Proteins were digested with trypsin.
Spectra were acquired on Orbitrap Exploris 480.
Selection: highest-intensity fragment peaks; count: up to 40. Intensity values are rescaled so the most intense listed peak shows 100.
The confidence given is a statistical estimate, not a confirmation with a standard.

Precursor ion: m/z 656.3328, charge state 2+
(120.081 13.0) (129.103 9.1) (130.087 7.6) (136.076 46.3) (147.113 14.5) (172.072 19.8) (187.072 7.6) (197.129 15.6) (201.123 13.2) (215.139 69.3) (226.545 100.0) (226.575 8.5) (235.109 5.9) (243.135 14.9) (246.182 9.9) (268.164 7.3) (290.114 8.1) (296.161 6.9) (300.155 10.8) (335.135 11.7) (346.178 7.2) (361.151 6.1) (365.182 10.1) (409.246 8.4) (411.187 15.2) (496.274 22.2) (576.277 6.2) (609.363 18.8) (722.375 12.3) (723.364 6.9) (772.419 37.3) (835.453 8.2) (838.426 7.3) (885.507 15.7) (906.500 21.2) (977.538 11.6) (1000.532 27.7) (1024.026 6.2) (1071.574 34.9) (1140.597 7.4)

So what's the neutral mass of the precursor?
1310.651 Da, from (m/z − 1.00728) × 2.

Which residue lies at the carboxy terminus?
Lysine [K].

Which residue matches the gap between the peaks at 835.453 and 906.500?
Observed 71.047, residue mass 71.037, matched to alanine (A).

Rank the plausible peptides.
1. GNYAALFEDLAK (0.99)

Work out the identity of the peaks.
F immonium (120.081) | y1-H2O (129.103) | y1-NH3 (130.087) | Y immonium (136.076) | y1 (147.113) | b2 (172.072) | y2-NH3 (201.123) | internal-DLA (300.155) | b3 (335.135) | y6 (722.375) | y7 (835.453) | y8 (906.500) | y9 (977.538) | y10 (1140.597)